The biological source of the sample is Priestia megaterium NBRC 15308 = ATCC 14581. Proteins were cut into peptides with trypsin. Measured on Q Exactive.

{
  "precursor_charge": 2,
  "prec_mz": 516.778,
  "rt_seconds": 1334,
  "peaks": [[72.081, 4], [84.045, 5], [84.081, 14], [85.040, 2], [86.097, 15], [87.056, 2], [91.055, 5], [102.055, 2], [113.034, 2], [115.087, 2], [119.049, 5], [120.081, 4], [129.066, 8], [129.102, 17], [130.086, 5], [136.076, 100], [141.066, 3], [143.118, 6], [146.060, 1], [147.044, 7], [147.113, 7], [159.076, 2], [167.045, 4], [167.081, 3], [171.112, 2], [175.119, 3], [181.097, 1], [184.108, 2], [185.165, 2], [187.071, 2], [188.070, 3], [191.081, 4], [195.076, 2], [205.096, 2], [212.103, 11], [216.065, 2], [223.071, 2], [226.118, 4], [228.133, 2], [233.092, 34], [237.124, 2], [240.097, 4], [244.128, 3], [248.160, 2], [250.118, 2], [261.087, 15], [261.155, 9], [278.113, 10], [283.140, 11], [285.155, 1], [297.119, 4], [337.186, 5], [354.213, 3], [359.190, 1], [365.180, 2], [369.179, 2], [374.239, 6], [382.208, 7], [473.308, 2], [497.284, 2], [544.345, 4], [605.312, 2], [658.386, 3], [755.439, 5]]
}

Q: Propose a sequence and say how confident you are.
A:
#1 YNPNAVINK: 99%

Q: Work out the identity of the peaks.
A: immonium Y 136.08; y1-H2O 129.10; immonium L/I 86.10; b2-NH3 261.09; immonium K-NH3 84.08; internal NP 212.10; internal PNA 283.14; b2 278.11; y2 261.16; internal PNAV 382.21; y1 147.11; y3 374.24; internal AV-CO 143.12; y7 755.44; y1-NH3 130.09; immonium V 72.08; y5 544.35; y6 658.39; y2-NH3 244.13; a2 250.12; internal IN 228.13; immonium N 87.06; internal NP-CO 184.11; internal AV 171.11; y4 473.31; internal NAV 285.16

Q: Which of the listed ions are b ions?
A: b2.

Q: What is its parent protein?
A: Putative peptidoglycan binding domain protein (BG04_908, A0A0B6APZ6), residues 107 to 115.

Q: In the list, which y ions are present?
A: y1, y2, y3, y4, y5, y6 and y7.

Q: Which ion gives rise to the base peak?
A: The identity of the m/z 136.076 peak is immonium Y: the immonium ion of tyrosine.